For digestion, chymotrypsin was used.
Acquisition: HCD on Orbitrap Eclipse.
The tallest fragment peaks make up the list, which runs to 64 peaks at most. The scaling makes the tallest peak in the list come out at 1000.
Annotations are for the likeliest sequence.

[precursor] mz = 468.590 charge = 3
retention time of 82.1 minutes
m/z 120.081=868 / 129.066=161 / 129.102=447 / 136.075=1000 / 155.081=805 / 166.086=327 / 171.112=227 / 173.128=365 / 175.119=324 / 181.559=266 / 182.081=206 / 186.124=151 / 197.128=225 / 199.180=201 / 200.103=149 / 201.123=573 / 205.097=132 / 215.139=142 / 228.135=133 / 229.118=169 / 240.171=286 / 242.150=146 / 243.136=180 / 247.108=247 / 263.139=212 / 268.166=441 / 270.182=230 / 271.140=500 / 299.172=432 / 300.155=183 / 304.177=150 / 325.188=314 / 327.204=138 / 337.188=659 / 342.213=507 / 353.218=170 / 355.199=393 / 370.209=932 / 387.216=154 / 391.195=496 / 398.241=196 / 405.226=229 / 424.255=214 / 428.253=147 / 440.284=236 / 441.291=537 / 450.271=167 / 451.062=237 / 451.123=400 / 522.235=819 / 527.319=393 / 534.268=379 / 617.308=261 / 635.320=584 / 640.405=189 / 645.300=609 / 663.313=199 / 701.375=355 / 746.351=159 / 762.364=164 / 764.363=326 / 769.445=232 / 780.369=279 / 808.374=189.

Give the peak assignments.
- 522.235: y(4)
- 635.320: y(5)
- 391.195: y(3)
- 527.319: b(5)
- 764.363: y(6)
- 175.119: y(1)
- 617.308: y(5)-H2O
- 769.445: b(7)
- 640.405: b(6)
- 746.351: y(6)-H2O
- 186.124: b(2)
- 428.253: b(4)

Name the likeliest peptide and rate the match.
GKIEVIEIMTDR
Probability correct: 0.99